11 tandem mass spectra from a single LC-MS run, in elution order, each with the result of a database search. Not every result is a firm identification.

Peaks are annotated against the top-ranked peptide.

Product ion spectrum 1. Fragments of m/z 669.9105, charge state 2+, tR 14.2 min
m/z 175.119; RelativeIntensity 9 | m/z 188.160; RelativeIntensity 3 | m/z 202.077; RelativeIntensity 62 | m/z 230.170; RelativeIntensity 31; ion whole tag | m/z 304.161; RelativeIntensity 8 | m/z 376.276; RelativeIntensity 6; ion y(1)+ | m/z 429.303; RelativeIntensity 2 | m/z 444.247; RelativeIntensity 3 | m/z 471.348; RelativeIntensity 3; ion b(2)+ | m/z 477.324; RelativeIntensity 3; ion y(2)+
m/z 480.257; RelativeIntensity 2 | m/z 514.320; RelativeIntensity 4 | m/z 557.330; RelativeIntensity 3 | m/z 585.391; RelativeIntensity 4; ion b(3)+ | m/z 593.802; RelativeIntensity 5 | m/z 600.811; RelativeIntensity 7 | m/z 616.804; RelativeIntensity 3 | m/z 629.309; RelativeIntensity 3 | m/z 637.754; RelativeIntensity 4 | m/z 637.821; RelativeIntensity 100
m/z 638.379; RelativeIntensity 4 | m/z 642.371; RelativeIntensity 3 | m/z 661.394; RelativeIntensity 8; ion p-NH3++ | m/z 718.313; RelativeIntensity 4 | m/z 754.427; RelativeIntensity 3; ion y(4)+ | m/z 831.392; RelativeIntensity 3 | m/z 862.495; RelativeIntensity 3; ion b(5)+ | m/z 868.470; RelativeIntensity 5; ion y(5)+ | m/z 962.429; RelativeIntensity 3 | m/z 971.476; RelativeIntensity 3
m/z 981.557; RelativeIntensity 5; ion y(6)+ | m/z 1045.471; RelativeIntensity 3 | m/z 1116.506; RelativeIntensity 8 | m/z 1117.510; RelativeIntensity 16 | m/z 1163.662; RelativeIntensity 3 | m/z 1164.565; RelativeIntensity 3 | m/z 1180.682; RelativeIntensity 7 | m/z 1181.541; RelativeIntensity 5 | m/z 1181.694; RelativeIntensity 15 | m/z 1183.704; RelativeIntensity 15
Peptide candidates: {"K[TMT6plex]INYNTK[TMT6plex]": "likely", "[TMT6plex]-KINYNTK[TMT6plex]": "long shot"}
Localization is not certain.

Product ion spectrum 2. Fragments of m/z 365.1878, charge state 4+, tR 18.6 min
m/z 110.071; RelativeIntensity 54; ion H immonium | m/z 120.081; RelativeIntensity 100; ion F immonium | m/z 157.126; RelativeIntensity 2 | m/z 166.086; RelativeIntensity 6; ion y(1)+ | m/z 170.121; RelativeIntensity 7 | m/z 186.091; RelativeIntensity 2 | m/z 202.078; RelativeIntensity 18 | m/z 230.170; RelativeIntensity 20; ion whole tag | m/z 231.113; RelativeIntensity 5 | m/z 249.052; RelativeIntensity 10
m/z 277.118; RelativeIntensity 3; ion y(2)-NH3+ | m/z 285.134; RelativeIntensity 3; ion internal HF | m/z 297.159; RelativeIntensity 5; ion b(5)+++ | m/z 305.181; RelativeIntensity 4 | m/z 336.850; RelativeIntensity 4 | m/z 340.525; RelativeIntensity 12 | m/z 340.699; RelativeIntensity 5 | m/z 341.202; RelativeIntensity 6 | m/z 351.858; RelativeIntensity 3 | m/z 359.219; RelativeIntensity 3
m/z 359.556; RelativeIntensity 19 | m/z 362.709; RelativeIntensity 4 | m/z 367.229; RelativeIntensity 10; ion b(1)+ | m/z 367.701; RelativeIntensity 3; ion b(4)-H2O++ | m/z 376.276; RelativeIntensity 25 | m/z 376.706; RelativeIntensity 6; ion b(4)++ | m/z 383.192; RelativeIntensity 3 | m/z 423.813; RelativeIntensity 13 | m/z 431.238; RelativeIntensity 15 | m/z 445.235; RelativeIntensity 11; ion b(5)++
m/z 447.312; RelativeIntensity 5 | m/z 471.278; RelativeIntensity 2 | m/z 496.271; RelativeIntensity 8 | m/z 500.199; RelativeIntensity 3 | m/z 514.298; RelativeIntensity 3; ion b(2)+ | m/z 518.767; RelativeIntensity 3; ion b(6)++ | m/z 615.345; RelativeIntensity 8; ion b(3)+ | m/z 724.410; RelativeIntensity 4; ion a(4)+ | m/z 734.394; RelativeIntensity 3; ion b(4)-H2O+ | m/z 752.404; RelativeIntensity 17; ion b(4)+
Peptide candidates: {"[TMT6plex]-HFTHHFQQF": "near certain"}
Chemical formula: C67[13C]4H93N18[15N]O15; Monoisotopic mass: 1456.7203 Da; Bond coverage: 7 of 8; Source protein: Phenylacetic acid degradation bifunctional protein PaaZ (paaZ, A0A411DSJ9); Protein positions: 820-828

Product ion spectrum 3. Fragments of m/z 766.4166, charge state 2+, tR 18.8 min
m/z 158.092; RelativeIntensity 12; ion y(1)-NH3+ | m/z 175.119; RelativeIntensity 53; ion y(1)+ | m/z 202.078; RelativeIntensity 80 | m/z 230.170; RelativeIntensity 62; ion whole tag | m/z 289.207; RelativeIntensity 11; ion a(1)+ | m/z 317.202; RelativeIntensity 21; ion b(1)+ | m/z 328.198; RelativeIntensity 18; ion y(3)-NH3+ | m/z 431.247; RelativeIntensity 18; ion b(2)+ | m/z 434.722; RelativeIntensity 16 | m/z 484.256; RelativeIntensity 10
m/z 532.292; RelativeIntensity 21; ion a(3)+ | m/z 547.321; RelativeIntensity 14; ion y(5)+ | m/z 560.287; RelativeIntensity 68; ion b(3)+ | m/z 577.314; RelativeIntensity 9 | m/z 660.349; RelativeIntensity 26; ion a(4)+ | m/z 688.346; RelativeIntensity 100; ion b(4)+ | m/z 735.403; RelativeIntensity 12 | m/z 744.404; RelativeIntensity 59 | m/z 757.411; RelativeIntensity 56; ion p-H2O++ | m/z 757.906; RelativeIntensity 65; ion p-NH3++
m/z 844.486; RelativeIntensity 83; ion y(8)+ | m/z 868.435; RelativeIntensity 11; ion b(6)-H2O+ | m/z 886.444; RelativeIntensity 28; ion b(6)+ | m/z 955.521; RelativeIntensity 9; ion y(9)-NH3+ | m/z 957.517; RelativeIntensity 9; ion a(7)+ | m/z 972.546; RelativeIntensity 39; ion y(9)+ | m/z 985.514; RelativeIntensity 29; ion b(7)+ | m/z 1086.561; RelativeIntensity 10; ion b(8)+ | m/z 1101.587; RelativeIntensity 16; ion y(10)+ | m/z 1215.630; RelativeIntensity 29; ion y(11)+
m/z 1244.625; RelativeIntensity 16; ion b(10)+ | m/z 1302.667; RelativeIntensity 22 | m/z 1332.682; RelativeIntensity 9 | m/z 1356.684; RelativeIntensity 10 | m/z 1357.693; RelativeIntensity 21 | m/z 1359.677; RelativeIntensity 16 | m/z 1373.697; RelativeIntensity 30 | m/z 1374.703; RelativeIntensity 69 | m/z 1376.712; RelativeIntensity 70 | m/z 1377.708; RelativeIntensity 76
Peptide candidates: {"[TMT6plex]-SNEQPTVTTGLR": "near certain"}
Chemical formula: C61[13C]4H111N18[15N]O23; Monoisotopic mass: 1530.8205 Da; Bond coverage: 9 of 11

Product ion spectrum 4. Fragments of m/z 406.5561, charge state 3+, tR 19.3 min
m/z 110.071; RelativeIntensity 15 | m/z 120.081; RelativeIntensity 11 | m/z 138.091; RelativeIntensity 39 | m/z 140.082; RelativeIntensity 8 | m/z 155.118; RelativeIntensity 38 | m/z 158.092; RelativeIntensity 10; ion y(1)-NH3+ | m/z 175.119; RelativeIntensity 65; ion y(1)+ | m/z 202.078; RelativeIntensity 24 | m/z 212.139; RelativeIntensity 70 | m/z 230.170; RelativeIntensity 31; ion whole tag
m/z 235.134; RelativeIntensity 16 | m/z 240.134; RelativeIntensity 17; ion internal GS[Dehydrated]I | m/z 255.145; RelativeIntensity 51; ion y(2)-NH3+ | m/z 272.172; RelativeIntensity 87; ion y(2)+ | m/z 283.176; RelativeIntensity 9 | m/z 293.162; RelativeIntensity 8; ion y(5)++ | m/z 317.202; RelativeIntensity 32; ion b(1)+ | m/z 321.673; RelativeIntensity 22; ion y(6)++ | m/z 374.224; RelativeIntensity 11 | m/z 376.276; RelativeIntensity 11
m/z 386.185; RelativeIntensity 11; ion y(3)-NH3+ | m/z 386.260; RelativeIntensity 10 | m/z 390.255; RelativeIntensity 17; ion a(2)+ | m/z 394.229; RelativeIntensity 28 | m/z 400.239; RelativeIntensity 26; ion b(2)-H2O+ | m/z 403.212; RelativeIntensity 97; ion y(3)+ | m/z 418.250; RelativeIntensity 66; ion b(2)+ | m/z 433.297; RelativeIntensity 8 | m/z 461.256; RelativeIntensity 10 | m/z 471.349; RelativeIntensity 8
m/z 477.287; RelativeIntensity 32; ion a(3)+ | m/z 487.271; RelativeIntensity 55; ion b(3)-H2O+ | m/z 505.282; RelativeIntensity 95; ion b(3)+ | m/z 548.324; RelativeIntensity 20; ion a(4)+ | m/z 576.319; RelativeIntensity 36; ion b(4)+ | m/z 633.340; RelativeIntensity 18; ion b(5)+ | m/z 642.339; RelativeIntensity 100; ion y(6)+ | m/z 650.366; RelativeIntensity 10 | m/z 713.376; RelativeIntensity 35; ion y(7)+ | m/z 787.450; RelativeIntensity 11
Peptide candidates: {"[TMT6plex]-STSAGS[Dehydrated]IMPR": "very likely"}
Chemical formula: C48[13C]4H89N14[15N]O16S; Monoisotopic mass: 1216.6437 Da; Bond coverage: 8 of 9

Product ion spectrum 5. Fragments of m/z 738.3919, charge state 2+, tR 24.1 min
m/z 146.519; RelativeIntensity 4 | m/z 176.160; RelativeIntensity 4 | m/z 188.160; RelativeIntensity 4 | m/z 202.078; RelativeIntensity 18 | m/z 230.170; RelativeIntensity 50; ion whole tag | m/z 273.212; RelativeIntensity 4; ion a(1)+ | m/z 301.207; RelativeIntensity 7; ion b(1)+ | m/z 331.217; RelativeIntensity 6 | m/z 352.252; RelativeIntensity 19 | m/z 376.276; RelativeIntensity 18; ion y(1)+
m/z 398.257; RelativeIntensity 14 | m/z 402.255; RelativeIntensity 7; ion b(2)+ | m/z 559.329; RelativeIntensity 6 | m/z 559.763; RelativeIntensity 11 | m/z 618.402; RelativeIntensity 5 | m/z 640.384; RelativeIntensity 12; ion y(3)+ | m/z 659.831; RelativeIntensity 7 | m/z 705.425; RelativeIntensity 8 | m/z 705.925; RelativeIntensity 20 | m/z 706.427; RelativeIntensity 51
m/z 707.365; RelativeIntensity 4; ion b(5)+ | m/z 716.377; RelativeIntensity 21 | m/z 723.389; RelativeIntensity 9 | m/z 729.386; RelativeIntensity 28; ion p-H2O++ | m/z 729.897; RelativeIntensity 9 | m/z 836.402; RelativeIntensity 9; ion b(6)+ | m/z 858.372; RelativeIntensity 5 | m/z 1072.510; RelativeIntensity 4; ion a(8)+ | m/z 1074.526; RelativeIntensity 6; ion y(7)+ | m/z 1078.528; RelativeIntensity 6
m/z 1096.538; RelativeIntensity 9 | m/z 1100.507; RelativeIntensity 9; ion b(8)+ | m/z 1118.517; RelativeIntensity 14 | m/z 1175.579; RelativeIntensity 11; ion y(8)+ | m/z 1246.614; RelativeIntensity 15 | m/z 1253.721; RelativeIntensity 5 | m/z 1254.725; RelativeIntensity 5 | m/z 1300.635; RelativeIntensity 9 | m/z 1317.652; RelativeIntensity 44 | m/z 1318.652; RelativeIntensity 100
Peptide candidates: {"[TMT6plex]-ATSSMELEK[TMT6plex] and a sodium ion in place of a proton (+21.982 Da), position not fixed by the fragments": "very likely"}
Source protein: Elongation factor G (fusA, A0A1Z3W7D5); Protein positions: 679-687

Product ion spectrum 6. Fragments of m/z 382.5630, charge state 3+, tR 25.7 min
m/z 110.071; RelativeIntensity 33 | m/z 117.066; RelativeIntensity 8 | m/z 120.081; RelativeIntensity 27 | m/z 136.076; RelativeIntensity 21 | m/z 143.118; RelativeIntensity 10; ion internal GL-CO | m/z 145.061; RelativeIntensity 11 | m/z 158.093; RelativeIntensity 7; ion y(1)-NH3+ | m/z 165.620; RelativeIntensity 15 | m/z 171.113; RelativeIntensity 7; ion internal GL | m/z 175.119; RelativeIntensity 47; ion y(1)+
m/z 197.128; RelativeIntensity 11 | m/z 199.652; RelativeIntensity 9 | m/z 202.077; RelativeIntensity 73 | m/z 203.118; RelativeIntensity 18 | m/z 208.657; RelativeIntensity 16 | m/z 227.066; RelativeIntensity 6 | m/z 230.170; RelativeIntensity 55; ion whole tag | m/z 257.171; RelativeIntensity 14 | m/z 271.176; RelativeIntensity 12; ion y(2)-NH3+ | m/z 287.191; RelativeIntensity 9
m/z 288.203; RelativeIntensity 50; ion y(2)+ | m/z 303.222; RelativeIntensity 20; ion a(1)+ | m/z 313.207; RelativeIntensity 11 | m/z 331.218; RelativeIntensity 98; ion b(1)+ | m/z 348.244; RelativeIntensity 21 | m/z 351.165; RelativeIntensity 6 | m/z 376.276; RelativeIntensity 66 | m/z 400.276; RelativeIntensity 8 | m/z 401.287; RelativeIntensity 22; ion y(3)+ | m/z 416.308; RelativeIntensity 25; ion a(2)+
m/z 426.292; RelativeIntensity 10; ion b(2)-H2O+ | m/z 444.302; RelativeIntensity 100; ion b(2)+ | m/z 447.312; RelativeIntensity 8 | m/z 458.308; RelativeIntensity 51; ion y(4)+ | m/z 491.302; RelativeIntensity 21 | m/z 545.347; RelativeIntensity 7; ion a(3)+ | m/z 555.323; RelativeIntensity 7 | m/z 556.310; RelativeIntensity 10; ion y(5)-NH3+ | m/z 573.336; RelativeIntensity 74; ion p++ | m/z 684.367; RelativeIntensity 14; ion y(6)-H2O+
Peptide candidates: {"[TMT6plex]-TIEN[Deamidated]GLIR": "near certain"}
Chemical formula: C47[13C]4H89N12[15N]O16; Monoisotopic mass: 1144.6655 Da; Bond coverage: 6 of 7

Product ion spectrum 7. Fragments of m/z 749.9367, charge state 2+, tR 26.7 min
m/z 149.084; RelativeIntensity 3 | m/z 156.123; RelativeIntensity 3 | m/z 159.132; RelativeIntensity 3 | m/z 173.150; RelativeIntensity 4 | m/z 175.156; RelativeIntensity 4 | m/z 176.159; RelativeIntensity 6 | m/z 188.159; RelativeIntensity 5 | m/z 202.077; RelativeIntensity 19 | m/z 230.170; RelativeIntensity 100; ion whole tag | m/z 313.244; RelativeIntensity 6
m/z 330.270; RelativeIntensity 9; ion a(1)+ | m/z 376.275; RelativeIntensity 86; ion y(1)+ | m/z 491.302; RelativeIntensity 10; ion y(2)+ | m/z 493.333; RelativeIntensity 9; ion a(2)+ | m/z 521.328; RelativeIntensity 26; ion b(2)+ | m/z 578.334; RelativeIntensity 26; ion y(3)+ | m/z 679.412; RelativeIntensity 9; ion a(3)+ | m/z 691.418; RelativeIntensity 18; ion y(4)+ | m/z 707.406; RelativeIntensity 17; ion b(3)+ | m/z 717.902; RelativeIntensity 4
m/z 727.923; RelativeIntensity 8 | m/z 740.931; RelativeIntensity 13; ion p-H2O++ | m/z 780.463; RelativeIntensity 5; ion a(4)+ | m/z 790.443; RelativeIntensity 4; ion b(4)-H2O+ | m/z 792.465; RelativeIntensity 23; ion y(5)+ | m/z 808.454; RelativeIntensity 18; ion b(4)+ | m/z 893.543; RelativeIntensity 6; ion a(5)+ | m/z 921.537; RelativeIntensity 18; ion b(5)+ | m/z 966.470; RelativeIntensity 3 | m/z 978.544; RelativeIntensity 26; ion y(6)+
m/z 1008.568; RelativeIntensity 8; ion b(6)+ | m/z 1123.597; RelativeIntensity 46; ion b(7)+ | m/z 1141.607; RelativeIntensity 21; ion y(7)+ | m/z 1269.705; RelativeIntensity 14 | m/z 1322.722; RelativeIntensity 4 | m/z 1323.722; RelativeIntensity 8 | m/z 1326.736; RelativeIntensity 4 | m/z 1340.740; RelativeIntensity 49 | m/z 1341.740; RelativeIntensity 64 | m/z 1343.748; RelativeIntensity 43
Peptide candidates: {"K[TMT6plex]YWTLSDK[TMT6plex]": "toss-up", "[TMT6plex]-KYWTLSDK[TMT6plex]": "long shot"}
Localization is not certain.

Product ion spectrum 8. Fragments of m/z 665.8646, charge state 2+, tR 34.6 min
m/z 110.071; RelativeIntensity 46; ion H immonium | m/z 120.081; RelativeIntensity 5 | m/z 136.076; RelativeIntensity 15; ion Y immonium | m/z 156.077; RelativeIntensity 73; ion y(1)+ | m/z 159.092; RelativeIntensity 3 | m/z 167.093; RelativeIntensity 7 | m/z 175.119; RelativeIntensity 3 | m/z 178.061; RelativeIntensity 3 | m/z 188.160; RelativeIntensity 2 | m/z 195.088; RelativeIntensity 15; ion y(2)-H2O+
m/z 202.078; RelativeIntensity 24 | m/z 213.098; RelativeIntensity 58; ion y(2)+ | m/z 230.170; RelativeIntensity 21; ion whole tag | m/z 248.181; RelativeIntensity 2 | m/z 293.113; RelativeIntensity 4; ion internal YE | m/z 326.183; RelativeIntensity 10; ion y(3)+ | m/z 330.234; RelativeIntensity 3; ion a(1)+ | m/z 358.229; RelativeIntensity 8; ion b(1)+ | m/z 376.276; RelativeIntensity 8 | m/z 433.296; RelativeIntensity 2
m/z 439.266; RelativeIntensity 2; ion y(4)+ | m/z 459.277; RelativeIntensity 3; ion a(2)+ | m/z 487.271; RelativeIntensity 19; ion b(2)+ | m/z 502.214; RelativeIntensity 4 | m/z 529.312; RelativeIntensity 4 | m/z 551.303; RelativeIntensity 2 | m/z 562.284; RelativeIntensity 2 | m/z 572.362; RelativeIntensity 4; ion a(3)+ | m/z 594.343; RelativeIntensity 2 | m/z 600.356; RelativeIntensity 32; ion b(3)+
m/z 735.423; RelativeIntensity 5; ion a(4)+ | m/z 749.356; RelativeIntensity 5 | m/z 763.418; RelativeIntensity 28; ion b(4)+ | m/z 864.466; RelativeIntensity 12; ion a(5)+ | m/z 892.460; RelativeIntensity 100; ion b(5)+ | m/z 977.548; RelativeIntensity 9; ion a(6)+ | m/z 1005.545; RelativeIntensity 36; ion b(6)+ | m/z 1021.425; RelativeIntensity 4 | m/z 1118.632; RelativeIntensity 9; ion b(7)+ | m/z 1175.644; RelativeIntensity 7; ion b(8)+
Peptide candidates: {"[TMT6plex]-QELYEIIGH": "near certain"}
Chemical formula: C58[13C]4H96N13[15N]O18; Monoisotopic mass: 1329.7132 Da; Bond coverage: 8 of 8; Source protein: ATP-dependent Clp protease proteolytic subunit (clpP, A0A0N0ZYY9); Protein positions: 179-187

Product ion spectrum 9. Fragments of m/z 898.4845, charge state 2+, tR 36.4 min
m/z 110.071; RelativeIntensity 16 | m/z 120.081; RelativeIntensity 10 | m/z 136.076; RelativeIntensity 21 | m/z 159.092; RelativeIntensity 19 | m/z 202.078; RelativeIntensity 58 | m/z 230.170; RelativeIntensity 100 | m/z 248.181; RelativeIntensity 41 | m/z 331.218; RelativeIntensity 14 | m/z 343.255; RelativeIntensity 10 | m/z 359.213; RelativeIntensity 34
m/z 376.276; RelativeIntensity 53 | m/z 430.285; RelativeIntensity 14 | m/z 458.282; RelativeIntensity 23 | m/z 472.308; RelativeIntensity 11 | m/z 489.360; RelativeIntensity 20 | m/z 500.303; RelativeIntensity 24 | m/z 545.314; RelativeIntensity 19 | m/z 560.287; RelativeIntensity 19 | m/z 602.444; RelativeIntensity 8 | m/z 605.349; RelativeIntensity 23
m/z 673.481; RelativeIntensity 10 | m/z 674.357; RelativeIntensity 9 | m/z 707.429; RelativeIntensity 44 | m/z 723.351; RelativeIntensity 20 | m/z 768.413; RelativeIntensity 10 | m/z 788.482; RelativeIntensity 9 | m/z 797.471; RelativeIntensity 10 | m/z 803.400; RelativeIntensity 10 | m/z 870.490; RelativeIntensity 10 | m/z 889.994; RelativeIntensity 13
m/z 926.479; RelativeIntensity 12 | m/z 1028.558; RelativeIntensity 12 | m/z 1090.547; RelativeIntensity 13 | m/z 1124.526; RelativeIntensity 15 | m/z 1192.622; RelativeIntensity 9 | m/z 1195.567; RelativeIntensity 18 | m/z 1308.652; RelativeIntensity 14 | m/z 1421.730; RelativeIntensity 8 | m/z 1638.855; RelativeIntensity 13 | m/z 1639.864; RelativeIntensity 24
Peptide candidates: not identified

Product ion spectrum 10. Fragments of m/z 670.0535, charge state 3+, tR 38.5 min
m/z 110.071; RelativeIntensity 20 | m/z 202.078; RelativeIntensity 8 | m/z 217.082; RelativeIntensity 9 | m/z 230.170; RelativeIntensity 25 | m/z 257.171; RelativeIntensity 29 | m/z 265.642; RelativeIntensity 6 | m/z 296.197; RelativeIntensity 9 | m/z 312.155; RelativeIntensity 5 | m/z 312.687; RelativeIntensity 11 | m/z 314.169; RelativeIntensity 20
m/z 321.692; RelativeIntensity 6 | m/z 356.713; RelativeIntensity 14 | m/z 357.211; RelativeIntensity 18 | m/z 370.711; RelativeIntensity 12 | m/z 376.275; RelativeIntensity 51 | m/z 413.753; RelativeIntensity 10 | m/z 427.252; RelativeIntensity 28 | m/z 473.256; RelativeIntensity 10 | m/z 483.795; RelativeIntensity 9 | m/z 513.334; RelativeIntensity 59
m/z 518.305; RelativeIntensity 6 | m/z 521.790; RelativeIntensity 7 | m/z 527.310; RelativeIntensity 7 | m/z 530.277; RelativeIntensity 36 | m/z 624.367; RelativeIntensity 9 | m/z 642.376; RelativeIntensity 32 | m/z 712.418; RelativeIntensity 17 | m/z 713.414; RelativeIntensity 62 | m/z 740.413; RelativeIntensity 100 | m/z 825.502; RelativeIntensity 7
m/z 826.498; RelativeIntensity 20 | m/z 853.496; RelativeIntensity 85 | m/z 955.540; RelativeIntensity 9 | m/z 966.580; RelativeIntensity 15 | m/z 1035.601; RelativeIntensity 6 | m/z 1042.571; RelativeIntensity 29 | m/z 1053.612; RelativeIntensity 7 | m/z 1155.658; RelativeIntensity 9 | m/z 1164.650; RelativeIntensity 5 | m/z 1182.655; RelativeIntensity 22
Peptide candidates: none found

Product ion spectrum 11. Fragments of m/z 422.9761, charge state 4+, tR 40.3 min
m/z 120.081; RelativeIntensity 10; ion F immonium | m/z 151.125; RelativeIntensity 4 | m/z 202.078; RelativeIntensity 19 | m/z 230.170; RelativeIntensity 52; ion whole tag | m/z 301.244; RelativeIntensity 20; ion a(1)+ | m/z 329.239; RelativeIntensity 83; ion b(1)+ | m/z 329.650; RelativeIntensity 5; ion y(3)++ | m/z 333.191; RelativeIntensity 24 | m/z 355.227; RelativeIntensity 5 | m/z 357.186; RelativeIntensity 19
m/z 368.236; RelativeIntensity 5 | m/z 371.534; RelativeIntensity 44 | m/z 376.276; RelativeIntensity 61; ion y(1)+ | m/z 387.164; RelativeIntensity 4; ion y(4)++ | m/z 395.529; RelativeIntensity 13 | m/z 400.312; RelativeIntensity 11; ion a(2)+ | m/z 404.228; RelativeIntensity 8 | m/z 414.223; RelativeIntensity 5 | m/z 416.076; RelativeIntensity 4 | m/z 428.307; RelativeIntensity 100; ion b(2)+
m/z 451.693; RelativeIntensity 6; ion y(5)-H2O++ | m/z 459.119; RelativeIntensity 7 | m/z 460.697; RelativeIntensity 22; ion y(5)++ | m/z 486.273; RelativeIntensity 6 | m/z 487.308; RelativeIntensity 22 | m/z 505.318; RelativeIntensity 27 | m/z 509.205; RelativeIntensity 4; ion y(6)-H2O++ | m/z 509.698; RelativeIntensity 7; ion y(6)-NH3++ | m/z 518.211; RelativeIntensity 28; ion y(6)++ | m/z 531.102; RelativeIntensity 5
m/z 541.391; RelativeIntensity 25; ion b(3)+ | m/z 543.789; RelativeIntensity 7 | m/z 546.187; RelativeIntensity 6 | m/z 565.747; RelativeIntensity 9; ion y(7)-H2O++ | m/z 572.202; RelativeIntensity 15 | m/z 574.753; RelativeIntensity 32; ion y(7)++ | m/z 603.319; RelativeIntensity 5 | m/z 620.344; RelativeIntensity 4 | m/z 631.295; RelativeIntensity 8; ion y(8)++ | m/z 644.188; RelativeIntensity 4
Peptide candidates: {"[TMT6plex]-VVILDFDDEK[TMT6plex] with a calcium ion in place of two protons (+37.947 Da); the site is not settled": "very likely"}

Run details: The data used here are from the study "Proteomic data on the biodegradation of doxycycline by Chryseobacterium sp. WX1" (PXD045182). Organism of origin: Chryseobacterium sp. P567. Experimental condition: strain: WX1; material: cells; time: 24 h; medium: doxycycline degradation medium. Proteins were proteolysed with trypsin. Spectra from Orbitrap Exploris 480, fragmentation method HCD.